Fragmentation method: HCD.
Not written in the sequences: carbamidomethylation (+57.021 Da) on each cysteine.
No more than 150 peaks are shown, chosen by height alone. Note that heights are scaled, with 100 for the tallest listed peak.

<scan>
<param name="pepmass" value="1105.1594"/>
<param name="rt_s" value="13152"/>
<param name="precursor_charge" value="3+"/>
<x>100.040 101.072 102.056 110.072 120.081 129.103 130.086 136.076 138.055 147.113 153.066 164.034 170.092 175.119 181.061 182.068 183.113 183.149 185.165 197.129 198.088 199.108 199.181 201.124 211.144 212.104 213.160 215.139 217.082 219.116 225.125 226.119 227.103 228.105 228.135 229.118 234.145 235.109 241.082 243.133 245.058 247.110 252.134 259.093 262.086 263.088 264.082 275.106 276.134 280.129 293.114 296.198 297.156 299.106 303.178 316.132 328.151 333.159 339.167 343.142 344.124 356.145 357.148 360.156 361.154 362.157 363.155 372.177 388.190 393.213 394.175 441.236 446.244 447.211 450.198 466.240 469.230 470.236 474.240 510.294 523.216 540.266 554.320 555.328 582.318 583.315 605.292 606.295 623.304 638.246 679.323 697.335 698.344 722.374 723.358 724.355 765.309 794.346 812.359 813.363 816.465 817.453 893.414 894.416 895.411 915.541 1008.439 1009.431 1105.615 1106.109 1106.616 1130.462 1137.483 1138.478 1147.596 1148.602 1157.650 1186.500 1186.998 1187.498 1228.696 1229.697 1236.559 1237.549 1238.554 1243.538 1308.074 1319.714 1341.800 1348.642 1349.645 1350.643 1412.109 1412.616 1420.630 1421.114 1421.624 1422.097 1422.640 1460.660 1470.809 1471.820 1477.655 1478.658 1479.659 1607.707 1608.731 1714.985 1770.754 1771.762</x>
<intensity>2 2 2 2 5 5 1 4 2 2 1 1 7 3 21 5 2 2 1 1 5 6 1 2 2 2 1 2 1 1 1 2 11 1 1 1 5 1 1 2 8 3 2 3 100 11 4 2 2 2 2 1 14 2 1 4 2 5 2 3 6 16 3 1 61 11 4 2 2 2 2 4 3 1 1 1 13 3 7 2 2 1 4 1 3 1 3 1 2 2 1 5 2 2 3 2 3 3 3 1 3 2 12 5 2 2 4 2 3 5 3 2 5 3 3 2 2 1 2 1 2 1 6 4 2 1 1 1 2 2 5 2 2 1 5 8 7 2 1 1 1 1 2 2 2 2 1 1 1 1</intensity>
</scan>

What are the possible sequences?
NM(+15.99)VLPEELLDDEEYEEIVEDVRDECSK
P(correct): 99%
Not ruled out: none

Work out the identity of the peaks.
147.113 y1+, 234.145 y2+, 394.175 y3+, 523.216 y4+, 638.246 y5+, 794.346 y6+, 893.414 y7+, 447.211 y7++, 1008.439 y8+, 1137.483 y9+, 1236.559 y10+, 1349.645 y11+, 1607.707 y13+, 1186.500 y19++, 1420.630 y23++, 262.086 b2+, 361.154 b3+, 474.240 b4+, 1460.660 b24++, 129.103 y1-H2O+, 130.086 y1-NH3+, 1412.109 y23-NH3++, 198.088 b2-CH4SO+, 245.058 b2-NH3+, 297.156 b3-CH4SO+, 343.142 b3-H2O+, 344.124 b3-NH3+, 812.359 b7-NH3+, 1350.643 b12-CH4SO+, 333.159 a3+, 446.244 a4+, 183.149 LP-CO internal, 185.165 VL-CO internal, 199.108 PE-CO internal, 201.124 LD-CO internal, 211.144 LP internal, 213.160 VL internal, 215.139 EL-CO internal, 219.116 M(+15.99)V-CO internal, 225.125 EL-H2O internal, 227.103 PE internal, 229.118 LD internal, 241.082 EE-H2O internal, 243.133 EL internal, 247.110 M(+15.99)V internal, 259.093 EE internal, 293.114 EY internal, 356.145 PEE internal, 372.177 EEL internal, 469.230 LPEE internal, 102.056 immonium E, 136.076 immonium Y, 228.105 PE internal isotope, 263.088 b2+ isotope, 357.148 PEE internal isotope, 362.157 b3+ isotope, 470.236 LPEE internal isotope, 813.363 b7-NH3+ isotope, 894.416 y7+ isotope, 1138.478 y9+ isotope, 1186.998 y19++ isotope, 1187.498 y19++ 2nd isotope, 1412.616 y23-NH3++ isotope

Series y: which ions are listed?
y1, y2, y3, y4, y5, y6, y7, y8, y9, y10, y11, y13, y19 and y23.

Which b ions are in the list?
b2, b3, b4 and b24.